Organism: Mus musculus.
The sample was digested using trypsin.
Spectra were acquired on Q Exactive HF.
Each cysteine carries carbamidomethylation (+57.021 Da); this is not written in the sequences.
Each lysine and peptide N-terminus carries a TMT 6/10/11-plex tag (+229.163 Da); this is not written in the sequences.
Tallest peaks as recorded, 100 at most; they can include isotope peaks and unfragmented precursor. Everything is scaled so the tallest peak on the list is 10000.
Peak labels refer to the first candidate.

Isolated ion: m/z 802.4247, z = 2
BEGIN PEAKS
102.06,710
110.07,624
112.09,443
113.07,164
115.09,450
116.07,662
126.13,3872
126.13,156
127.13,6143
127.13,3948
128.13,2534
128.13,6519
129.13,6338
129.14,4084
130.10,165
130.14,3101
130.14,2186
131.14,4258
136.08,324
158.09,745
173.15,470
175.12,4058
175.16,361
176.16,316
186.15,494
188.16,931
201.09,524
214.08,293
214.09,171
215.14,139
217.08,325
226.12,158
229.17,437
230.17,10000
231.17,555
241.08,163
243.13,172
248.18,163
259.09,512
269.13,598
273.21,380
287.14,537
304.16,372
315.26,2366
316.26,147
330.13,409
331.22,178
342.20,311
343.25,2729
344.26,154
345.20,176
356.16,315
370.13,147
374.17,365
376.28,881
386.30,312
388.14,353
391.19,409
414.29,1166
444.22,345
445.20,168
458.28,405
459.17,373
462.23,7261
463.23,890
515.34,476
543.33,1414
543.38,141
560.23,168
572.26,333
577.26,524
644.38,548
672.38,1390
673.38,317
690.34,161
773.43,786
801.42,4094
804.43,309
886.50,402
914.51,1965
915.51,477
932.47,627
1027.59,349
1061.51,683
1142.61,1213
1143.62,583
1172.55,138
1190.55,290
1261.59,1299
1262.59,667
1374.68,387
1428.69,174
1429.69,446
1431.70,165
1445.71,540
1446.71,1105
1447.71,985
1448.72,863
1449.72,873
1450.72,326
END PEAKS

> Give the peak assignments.
y1	175.12
y2	304.16
y3	391.19
y4	462.23
y5	577.26
y6	690.34
y8	932.47
y9	1061.51
y10	1190.55
y11	1261.59
b1	343.25
b2	414.29
b3	543.33
b4	672.38
b6	914.51
b7	1027.59
b8	1142.61
y1-NH3	158.09
y2-NH3	287.14
y3-NH3	374.17
y4-H2O	444.22
y4-NH3	445.20
y5-NH3	560.23
y10-H2O	1172.55
a1	315.26
a2	386.30
a3	515.34
a4	644.38
internal-AE	201.09
internal-EL-CO	215.14
internal-SE	217.08
internal-EQ(+0.98)-H2O	241.08
internal-EL	243.13
internal-EQ(+0.98)	259.09
internal-AEQ(+0.98)	330.13
internal-LLD	342.20
internal-EQ(+0.98)E-H2O	370.13
internal-EQ(+0.98)E	388.14
internal-AEQ(+0.98)E	459.17
imm(E)	102.06
imm(R-NH3)	112.09
whole tag	230.17
tag reporter	126.13
tag reporter	126.13
tag reporter	127.13
tag reporter	127.13
tag reporter	128.13
tag reporter	128.13
tag reporter	129.13
tag reporter	129.14
tag reporter	130.14
tag reporter	130.14
tag reporter	131.14
whole tag isotope	231.17
a1 isotope	316.26
b1 isotope	344.26
y4 isotope	463.23
b4 isotope	673.38
b6 isotope	915.51
b8 isotope	1143.62
y11 isotope	1262.59

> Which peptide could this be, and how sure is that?
IAEQ(+0.98)ELLDASER 99%

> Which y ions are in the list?
y1, y2, y3, y4, y5, y6, y8, y9, y10 and y11.